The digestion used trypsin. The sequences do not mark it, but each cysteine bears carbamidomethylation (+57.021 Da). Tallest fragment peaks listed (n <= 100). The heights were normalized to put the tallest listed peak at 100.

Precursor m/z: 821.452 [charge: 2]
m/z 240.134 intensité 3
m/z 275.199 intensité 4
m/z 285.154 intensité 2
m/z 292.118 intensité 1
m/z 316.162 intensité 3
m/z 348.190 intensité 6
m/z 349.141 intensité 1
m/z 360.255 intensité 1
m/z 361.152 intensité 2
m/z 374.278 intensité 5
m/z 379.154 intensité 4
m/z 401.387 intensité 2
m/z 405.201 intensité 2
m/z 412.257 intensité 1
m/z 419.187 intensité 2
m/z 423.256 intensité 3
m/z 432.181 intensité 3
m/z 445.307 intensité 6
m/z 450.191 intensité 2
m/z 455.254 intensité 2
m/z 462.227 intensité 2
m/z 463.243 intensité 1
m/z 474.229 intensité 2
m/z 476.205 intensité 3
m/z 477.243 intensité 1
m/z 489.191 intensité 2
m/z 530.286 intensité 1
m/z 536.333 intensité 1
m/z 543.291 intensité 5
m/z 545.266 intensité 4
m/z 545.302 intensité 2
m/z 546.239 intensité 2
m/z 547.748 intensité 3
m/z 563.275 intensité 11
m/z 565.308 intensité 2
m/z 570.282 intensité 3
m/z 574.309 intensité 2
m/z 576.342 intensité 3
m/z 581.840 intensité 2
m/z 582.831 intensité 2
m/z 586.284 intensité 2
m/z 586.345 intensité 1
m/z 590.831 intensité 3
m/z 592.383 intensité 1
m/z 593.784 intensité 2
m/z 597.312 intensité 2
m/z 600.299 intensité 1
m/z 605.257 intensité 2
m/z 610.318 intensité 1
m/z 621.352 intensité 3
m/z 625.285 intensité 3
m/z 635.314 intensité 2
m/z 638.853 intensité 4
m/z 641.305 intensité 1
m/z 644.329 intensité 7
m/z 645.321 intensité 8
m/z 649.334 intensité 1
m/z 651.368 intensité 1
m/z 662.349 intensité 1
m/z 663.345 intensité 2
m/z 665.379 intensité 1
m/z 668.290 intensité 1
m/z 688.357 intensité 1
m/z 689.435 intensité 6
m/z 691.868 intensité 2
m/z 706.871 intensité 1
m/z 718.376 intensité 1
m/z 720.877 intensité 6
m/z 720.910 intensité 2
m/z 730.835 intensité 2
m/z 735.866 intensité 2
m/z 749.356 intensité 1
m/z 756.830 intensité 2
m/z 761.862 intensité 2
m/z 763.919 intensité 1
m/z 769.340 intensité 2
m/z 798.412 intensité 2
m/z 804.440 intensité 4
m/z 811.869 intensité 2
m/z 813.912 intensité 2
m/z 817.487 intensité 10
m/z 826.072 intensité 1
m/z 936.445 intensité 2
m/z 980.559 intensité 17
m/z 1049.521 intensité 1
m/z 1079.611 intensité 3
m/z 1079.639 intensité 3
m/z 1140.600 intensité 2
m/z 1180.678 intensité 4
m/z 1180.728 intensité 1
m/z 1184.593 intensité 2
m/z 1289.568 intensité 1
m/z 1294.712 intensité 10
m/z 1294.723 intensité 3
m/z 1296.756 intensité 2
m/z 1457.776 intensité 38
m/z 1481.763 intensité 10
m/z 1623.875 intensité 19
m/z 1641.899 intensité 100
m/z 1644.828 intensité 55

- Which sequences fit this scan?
  AIYNTVYQLMAVKK, probability 99%

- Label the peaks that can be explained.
  y3 = 374.278, y4 = 445.307, y6 = 689.435, y7 = 817.487, y8 = 980.559, y9 = 1079.639, y10 = 1180.678, y10++ = 590.831, y11 = 1294.723, y12 = 1457.776, b3 = 348.190, b4 = 462.227, b5 = 563.275, b6 = 662.349, y10-H2O++ = 581.840, y11-H2O++ = 638.853, y12-NH3++ = 720.877, b5-H2O = 545.266, b6-H2O = 644.329, b6-NH3 = 645.321, b8-NH3 = 936.445, b9-NH3 = 1049.521, prec = 1641.899

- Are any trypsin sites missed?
  1, on the C-terminal side of K13.